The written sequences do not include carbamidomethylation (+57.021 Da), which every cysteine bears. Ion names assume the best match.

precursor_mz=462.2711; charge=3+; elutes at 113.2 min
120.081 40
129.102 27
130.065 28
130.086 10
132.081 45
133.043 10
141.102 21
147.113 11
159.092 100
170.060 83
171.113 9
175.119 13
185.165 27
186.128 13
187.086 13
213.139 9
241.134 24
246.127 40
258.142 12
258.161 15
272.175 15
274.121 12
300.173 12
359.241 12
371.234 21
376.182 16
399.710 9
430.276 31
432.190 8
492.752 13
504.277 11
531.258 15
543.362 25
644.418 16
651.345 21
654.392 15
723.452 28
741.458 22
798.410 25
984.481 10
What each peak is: a1 (133.04); y1 (175.12); a2 (246.13); b2 (274.12); y3 (359.24); y7^2 (371.23); y4 (430.28); b4 (432.19); b5 (531.26); y5 (543.36); y6 (644.42); y7-18 (723.45); y7 (741.46)
What it could be: {"CITGVLPTLAALR": "99%"}
Mods: only the fixed ones | Monoisotopic mass: 1383.7908 Da | Intensity explained: 29% | Bond coverage: 9 of 12 | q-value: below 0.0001 | From protein: Vitellogenin (NEMVEDRAFT_v1g205229, A7S177) | Protein's organism: Nematostella vectensis | Observed mass: 1383.791 Da | Order taken from the database: C1-I2, T3-G4, A11-L12

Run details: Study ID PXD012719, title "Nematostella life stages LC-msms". Organism(s): Nematostella vectensis. The protein sample was treated with trypsin for digestion. Spectra were recorded on Q Exactive using HCD fragmentation.